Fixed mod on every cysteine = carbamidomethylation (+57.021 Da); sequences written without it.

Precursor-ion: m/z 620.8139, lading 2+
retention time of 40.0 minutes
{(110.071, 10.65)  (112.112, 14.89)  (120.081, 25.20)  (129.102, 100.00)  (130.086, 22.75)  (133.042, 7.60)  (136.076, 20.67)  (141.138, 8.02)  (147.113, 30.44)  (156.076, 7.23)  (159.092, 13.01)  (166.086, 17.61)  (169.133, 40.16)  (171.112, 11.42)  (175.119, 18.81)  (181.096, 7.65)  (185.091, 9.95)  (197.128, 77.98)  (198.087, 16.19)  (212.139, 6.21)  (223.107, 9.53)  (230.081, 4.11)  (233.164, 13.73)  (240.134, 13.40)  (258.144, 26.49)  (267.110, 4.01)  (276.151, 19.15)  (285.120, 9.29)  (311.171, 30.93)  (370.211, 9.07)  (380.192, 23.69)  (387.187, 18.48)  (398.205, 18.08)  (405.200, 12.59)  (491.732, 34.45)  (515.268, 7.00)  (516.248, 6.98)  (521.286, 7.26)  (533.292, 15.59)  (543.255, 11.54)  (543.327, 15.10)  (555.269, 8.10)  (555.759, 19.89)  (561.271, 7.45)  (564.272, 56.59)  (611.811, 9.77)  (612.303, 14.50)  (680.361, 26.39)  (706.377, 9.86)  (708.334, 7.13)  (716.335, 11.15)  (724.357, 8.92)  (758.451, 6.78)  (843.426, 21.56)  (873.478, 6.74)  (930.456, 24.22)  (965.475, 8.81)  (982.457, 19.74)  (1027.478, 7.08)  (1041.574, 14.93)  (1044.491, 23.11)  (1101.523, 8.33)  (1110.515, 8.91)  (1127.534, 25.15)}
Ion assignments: 147.113 [y1 +K] | 276.151 [y2 +E] | 405.200 [y3 +E] | 533.292 [y4 +K] | 680.361 [y5 +F] | 843.426 [y6 +Y] | 930.456 [y7 +S] | 1044.491 [y8 +N] | 1101.523 [y9 +G] | 197.128 [b2 +(+26.02)-IG] | 311.171 [b3 +N] | 398.205 [b4 +S] | 561.271 [b5 +Y] | 708.334 [b6 +F] | 965.475 [b8 +KE] | 129.102 [y1-H2O] | 130.086 [y1-NH3] | 258.144 [y2-H2O] | 387.187 [y3-H2O] | 1027.478 [y8-NH3] | 380.192 [b4-H2O] | 543.255 [b5-H2O] | 112.112 [a1] | 169.133 [a2] | 370.211 [a4] | 611.811 [p-H2O(2+)] | 612.303 [p-NH3(2+)] | 120.081 [imm. F] | 136.076 [imm. Y]
Possible sequences: {"(+26.02)-IGNSYFKEEK": "45%", "anything else": "55%"}
Neutral mass: 1239.613 Da

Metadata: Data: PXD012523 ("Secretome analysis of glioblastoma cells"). In terms of species, the sample is from Homo sapiens. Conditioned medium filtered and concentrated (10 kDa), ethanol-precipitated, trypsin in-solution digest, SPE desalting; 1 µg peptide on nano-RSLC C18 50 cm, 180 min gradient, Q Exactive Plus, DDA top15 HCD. Sample details: strain: LN308 glioblastoma cell line; material: conditioned medium (secretome); medium: serum-free DMEM; extract: ethanol-precipitated proteins, tryptic digest. Peptides were produced with trypsin as the protease. The spectra were recorded with HCD fragmentation.